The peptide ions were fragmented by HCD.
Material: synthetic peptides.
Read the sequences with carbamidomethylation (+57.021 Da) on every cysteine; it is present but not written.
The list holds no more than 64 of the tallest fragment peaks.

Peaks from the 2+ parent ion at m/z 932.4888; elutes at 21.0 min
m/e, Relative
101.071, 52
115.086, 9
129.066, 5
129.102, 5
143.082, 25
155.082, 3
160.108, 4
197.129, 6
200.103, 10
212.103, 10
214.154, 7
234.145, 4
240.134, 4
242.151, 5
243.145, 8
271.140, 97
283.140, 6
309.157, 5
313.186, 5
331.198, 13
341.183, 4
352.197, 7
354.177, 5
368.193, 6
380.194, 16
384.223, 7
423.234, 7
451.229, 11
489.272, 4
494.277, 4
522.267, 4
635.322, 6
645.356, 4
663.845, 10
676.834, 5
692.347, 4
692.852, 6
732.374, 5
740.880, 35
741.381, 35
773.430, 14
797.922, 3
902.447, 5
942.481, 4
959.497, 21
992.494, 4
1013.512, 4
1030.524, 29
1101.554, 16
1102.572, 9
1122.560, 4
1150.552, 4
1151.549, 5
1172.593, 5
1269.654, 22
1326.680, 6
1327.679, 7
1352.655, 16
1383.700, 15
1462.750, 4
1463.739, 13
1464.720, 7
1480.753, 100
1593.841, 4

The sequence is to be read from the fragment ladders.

Neutral mass 1862.963 Da (precursor m/z 932.4888, 2+).

From the C-terminus, the y series, with water plus one proton (19.018) as its origin:
y2 234.145: +215.127 = a gap that may be K + S (this step gives no order)
y3 331.198: +97.053 = P
y5 489.272: +158.074 = a gap that may be A + S, or G + T (this step gives no order)
y6 645.356: +156.084 = R
y7 773.430: +128.074 = Q
y? 959.497: +186.067 = a gap that may be W, or A + D, or E + G (this step gives no order)
y? 1030.524: +71.027 = A
y? 1101.554: +71.030 = A
y? 1172.593: +71.039 = A
y? 1269.654: +97.061 = P
y? 1326.680: +57.026 = G
y? 1383.700: +57.020 = G
y? 1480.753: +97.053 = P
y? 1593.841: +113.088 = L/I
Subtract the last y ion from the whole peptide (MH+): 270.13 = a gap that may be N + R (this step gives no order)

b ions: N-terminus first, starting mass one proton (1.007):
b2 143.082: +142.075 = maybe A + A
b3 271.140: +128.058 = Q
b4 384.223: +113.083 = L/I

That gives [142.075]QLPGGPAAA[186.067]QR[158.074]P[215.127]; these steps do not settle the rest. Leu and Ile weigh the same, so both are written L.

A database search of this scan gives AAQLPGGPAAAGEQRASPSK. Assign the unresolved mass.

Gap 142.075 -> AA (142.074)
Gap 186.067 -> GE (186.064)
Gap 158.074 -> AS (158.069)
Gap 215.127 -> SK (215.127)
Total: 1862.960 Da calculated, 1862.963 Da from the precursor.

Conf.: 99%
Assignments: 101.071 is imm. Q | 115.086 is a_2 | 129.066 is internal AG | 129.102 is y_1-H2O | 143.082 is b_2 | 155.082 is internal PG | 200.103 is internal AQ | 212.103 is internal PGG | 214.154 is internal QL-CO | 234.145 is y_2 | 240.134 is internal PAA | 242.151 is internal QL | 243.145 is a_3 | 271.140 is b_3 | 283.140 is internal GGPA | 309.157 is internal PGGP | 313.186 is y_3-H2O | 331.198 is y_3 | 368.193 is internal PAAAG | 380.194 is internal PGGPA | 384.223 is b_4 | 451.229 is internal PGGPAA | 489.272 is y_5 | 635.322 is y_13 2+ | 645.356 is y_6 | 663.845 is y_14 2+ | 692.347 is y_15 2+ | 692.852 is y_15 2+ isotope | 732.374 is y_16-NH3 2+ | 740.880 is y_16 2+ | 741.381 is y_16 2+ isotope | 773.430 is y_7 | 942.481 is y_9-NH3 | 959.497 is y_9 | 1013.512 is y_10-NH3 | 1030.524 is y_10 | 1101.554 is y_11 | 1172.593 is y_12 | 1269.654 is y_13 | 1326.680 is y_14 | 1327.679 is y_14 isotope | 1383.700 is y_15 | 1462.750 is y_16-H2O | 1463.739 is y_16-NH3 | 1480.753 is y_16 | 1593.841 is y_17